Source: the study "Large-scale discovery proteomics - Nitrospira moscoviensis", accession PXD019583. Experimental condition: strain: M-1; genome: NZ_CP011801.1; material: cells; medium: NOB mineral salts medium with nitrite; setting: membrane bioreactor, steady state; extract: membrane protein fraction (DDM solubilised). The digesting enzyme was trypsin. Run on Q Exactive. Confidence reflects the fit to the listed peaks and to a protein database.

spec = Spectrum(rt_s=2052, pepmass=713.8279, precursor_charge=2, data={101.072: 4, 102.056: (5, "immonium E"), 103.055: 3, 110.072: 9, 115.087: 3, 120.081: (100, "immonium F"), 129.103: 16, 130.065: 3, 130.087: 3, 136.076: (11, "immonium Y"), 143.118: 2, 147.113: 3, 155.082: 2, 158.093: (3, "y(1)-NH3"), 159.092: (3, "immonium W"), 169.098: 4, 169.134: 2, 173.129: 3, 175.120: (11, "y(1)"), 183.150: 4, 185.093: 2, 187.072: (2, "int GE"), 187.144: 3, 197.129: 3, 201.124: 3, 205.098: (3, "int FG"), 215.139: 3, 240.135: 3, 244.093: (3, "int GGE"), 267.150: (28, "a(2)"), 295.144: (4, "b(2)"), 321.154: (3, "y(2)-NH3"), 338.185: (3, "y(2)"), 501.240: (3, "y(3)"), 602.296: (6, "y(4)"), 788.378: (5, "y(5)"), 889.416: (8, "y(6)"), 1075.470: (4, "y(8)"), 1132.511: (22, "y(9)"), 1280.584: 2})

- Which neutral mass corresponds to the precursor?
  Multiplying (m/z − 1.00728) by 2 gives a neutral mass of 1425.641 Da.

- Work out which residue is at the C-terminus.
  Arginine [R].

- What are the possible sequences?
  {"FFGGETWTYYR": 0.99}

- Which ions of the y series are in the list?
  y1, y2, y3, y4, y5, y6, y8 and y9.

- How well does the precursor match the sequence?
  The theoretical m/z is 713.8250, which gives an error of +4.1 ppm.